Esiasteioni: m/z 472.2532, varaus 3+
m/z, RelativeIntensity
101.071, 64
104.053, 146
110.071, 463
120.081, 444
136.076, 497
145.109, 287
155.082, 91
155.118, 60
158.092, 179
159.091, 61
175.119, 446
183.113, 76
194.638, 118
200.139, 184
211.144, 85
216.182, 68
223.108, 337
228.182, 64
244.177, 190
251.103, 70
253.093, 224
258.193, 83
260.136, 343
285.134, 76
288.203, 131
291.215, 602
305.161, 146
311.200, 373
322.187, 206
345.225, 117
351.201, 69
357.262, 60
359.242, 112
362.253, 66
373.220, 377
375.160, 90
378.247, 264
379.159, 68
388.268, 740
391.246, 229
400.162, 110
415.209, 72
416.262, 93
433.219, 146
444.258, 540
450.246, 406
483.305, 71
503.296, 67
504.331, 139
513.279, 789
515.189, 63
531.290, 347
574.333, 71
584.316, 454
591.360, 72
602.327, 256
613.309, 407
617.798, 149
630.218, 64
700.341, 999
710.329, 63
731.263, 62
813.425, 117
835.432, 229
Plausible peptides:
  [+144.1021]-DLASALSYQFR - secure
Calculated mass: 1413.7374 Da; Error: +0.3 ppm; Share of listed intensity explained: 59%; Bonds covered: 10 of 10; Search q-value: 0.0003; Protein's organism: Mus musculus; Order not shown by the fragments: none
Interpreted peaks: 101.071 imm Q, 120.081 imm F, 136.076 imm Y, 145.109 intact tag, 158.092 y1-NH3, 175.119 y1, 223.108 int(SY-CO), 251.103 int(SY), 260.136 b1, 305.161 y2-NH3, 322.187 y2, 345.225 a2, 373.220 b2, 379.159 int(SYQ), 416.262 a3, 433.219 y3-NH3, 444.258 b3, 450.246 y3, 503.296 a4, 513.279 b4-H2O, 531.290 b4, 574.333 a5, 584.316 b5-H2O, 602.327 b5, 613.309 y4, 700.341 y5, 813.425 y6

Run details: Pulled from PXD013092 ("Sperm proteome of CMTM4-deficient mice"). The specimen is from Mus musculus. Recorded for this sample: material: sperm; itraq mix: Cmtm4 knockout and wild type. The digestion used trypsin. Data were collected on Q Exactive.